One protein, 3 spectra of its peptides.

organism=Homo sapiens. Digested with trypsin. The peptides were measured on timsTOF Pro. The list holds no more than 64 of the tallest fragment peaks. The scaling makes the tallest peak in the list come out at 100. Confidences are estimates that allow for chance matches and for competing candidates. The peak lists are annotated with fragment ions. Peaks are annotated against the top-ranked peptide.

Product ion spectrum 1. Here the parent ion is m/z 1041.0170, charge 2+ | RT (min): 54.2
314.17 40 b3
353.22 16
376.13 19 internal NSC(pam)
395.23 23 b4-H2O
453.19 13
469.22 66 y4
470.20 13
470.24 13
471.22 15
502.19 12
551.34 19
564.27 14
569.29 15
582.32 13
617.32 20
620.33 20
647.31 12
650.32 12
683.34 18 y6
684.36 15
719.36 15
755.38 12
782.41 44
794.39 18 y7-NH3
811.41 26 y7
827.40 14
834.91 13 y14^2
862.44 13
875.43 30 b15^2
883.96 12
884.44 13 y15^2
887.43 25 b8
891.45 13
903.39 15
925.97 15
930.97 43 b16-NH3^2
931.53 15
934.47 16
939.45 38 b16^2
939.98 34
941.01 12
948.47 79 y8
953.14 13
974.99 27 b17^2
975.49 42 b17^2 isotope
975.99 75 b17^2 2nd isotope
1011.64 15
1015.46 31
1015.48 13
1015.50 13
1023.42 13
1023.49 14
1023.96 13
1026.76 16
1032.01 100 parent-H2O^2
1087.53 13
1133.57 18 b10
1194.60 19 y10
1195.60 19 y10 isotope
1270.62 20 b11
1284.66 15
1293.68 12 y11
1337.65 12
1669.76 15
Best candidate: EAIVNSC(pam)VFVHQTLHQAN 0.99

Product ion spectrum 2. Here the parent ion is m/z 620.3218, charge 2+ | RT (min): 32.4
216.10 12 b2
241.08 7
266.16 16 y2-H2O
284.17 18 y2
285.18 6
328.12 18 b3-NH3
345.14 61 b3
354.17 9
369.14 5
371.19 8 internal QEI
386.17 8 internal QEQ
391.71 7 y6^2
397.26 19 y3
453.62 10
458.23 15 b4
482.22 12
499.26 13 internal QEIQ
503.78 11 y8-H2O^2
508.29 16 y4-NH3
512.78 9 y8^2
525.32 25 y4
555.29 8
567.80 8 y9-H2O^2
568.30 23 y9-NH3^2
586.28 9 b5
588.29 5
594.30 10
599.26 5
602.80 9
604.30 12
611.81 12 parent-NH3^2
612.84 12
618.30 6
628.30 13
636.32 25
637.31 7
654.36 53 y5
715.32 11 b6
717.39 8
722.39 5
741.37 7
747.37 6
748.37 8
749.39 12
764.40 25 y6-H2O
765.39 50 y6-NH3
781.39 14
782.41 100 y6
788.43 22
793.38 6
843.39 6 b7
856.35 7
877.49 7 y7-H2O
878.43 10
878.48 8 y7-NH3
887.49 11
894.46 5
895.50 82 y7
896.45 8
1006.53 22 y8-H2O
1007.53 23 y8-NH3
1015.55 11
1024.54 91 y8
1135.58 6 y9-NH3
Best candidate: SQEIQEQLHK 0.99

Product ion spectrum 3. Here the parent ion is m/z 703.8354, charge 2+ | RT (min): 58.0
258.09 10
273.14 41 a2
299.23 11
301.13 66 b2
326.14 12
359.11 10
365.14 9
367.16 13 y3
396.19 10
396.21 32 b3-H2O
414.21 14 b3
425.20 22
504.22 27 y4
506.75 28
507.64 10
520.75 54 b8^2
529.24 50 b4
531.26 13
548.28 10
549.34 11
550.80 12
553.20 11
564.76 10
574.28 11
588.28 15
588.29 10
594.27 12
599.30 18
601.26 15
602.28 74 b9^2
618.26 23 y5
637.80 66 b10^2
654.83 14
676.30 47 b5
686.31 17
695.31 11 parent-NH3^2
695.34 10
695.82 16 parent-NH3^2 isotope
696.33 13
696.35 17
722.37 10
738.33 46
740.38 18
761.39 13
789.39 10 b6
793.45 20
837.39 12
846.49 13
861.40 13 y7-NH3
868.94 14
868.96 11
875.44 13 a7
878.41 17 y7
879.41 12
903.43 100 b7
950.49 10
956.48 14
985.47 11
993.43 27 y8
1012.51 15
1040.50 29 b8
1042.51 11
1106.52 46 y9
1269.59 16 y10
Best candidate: HYLDFINHYAN 0.99

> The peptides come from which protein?
Cytoplasmic dynein 1 heavy chain 1 (DYNC1H1, Q14204).